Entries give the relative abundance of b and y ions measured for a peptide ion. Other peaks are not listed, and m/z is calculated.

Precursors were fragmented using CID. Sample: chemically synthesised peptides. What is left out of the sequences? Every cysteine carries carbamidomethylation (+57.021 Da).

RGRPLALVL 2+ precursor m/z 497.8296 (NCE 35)
- 231.170 | 10.0 = y2
- 234.146 | 2.0 = b4(2+)
- 290.688 | 3.0 = b5(2+)
- 326.206 | 15.0 = b6(2+)
- 344.254 | 2.0 = y3
- 370.231 | 9.0 = b3
- 382.748 | 40.0 = b7(2+)
- 391.268 | 7.0 = y7(2+)
- 415.292 | 3.0 = y4
- 419.779 | 14.0 = y8(2+)
- 432.282 | 100.0 = b8(2+)
- 467.284 | 15.0 = b4
- 580.368 | 2.0 = b5
- 625.428 | 6.0 = y6
- 651.405 | 3.0 = b6
- 764.489 | 5.0 = b7
- 781.529 | 2.0 = y7
- 838.551 | 7.0 = y8
- 863.557 | 4.0 = b8

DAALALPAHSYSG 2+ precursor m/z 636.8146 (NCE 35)
- 187.071 | 3.0 = b2
- 258.108 | 16.0 = b3
- 311.135 | 1.0 = y6(2+)
- 326.135 | 2.0 = y3
- 371.193 | 18.0 = b4
- 413.167 | 3.0 = y4
- 442.230 | 32.0 = b5
- 451.722 | 1.0 = y9(2+)
- 474.251 | 2.0 = b10(2+)
- 508.264 | 6.0 = y10(2+)
- 543.783 | 20.0 = y11(2+)
- 550.226 | 5.0 = y5
- 555.314 | 83.0 = b6
- 579.301 | 5.0 = y12(2+)
- 599.299 | 52.0 = b12(2+)
- 621.263 | 5.0 = y6
- 718.315 | 100.0 = y7
- 723.404 | 3.0 = b8
- 831.400 | 48.0 = y8
- 860.462 | 4.0 = b9
- 902.437 | 51.0 = y9
- 947.495 | 2.0 = b10
- 1015.521 | 9.0 = y10
- 1086.558 | 2.0 = y11
- 1110.558 | 29.0 = b11

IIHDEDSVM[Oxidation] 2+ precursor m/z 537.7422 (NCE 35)
- 166.053 | 22.0 = y1
- 227.175 | 1.0 = b2
- 265.122 | 5.0 = y2
- 352.154 | 4.0 = y3
- 364.234 | 3.0 = b3
- 405.685 | 1.0 = b7(2+)
- 424.658 | 2.0 = y7(2+)
- 455.219 | 4.0 = b8(2+)
- 467.181 | 5.0 = y4
- 479.261 | 7.0 = b4
- 481.200 | 1.0 = y8(2+)
- 596.223 | 1.0 = y5
- 608.304 | 3.0 = b5
- 711.250 | 3.0 = y6
- 723.331 | 11.0 = b6
- 810.363 | 11.0 = b7
- 848.309 | 2.0 = y7
- 909.431 | 100.0 = b8

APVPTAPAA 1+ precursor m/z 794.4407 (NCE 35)
- 258.145 | 13.0 = y3
- 268.166 | 1.0 = b3
- 329.182 | 7.0 = y4
- 466.266 | 6.0 = b5
- 527.282 | 100.0 = y6
- 537.303 | 72.0 = b6
- 626.351 | 7.0 = y7
- 634.356 | 2.0 = b7
- 705.393 | 22.0 = b8
- 723.404 | 2.0 = y8

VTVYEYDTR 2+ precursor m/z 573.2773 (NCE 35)
- 175.119 | 1.0 = y1
- 201.123 | 14.0 = b2
- 276.167 | 24.0 = y2
- 277.632 | 2.0 = y4(2+)
- 300.192 | 3.0 = b3
- 391.194 | 9.0 = y3
- 423.685 | 1.0 = y6(2+)
- 463.255 | 8.0 = b4
- 473.219 | 29.0 = y7(2+)
- 523.743 | 6.0 = y8(2+)
- 554.257 | 34.0 = y4
- 592.298 | 7.0 = b5
- 683.299 | 47.0 = y5
- 755.361 | 4.0 = b6
- 846.363 | 100.0 = y6
- 870.388 | 16.0 = b7
- 945.431 | 71.0 = y7
- 971.436 | 1.0 = b8
- 1046.479 | 6.0 = y8

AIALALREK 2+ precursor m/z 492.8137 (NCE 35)
- 147.113 | 2.0 = y1
- 185.128 | 28.0 = b2
- 256.166 | 38.0 = b3
- 276.155 | 4.0 = y2
- 308.692 | 4.0 = y5(2+)
- 365.235 | 12.0 = y6(2+)
- 369.250 | 12.0 = b4
- 400.753 | 100.0 = y7(2+)
- 419.761 | 2.0 = b8(2+)
- 432.257 | 17.0 = y3
- 440.287 | 12.0 = b5
- 457.295 | 13.0 = y8(2+)
- 545.341 | 40.0 = y4
- 553.371 | 3.0 = b6
- 616.378 | 72.0 = y5
- 709.472 | 10.0 = b7
- 729.462 | 33.0 = y6
- 800.499 | 57.0 = y7
- 838.515 | 12.0 = b8